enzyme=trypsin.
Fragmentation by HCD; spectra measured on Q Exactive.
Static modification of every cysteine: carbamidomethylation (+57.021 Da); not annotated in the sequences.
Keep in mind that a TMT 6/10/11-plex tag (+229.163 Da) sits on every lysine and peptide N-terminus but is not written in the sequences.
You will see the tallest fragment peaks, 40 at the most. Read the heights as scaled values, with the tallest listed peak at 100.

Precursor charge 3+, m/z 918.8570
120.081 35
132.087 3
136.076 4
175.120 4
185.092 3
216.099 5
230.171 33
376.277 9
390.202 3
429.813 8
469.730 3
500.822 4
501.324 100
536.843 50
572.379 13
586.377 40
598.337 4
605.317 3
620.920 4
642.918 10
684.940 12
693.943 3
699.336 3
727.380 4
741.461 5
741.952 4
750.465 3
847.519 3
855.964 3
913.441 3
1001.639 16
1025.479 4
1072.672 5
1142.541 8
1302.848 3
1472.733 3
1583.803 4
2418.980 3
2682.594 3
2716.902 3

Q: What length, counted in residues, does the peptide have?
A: It has 20 residues.

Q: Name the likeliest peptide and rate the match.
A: VKSLDAVITNLTQGEEYLFR
Confidence: confident, 99%

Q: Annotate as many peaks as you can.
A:
mz,ion
175.120,y1
598.337,y4
727.380,y5
913.441,y7
1142.541,y9
1583.803,y13
1001.639,b5
501.324,b5^2
1072.672,b6
536.843,b6^2
586.377,b7^2
642.918,b8^2
750.465,b10^2
741.461,b10-18^2
741.952,b10-17^2
216.099,internal-TN
120.081,F immonium
136.076,Y immonium
230.171,cleaved tag